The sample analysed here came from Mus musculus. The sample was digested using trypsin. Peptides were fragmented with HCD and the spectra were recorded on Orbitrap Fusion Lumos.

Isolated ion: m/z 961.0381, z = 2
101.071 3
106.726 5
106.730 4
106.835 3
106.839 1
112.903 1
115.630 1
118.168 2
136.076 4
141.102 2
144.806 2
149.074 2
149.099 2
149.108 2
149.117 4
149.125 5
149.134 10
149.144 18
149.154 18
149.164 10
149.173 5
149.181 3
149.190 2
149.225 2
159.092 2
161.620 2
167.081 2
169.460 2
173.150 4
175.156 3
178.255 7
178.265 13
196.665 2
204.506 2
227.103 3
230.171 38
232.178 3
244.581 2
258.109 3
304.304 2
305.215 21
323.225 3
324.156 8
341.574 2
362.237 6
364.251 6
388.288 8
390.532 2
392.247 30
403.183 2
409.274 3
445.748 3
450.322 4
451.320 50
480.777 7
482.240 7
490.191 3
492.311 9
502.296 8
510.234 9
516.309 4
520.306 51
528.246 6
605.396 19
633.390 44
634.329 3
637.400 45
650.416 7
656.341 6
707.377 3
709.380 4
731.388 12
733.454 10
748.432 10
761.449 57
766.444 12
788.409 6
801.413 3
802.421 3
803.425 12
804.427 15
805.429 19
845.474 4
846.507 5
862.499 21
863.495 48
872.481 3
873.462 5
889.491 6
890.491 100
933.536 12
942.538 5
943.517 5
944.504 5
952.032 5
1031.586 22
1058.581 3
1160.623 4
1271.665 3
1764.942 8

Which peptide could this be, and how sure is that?
[TMTpro]-SQLQEAPPEWK[TMTpro]
Est. probability: 99%

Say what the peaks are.
  451.320 y1
  637.400 y2
  766.444 y3
  863.495 y4
  480.777 y5^2
  1031.586 y6
  1160.623 y7
  392.247 b1
  520.306 b2
  633.390 b3
  761.449 b4
  890.491 b5
  1058.581 b7
  748.432 y3-18
  942.538 y5-18
  1271.665 y8-17
  502.296 b2-18
  872.481 b5-18
  873.462 b5-17
  943.517 b6-18
  944.504 b6-17
  364.251 a1
  492.311 a2
  605.396 a3
  733.454 a4
  862.499 a5
  952.032 precursor-18^2
  227.103 internal PE
  258.109 internal QE
  324.156 internal PPE
  510.234 internal PPEW
  101.071 immonium Q
  159.092 immonium W
  305.215 tag ion

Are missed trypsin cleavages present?
No missed sites.

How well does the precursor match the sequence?
Taking 961.0374 as the calculated m/z, the error equals +0.7 ppm.

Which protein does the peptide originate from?
Fibrinogen alpha chain (Fga, E9PV24), residues 240 to 250.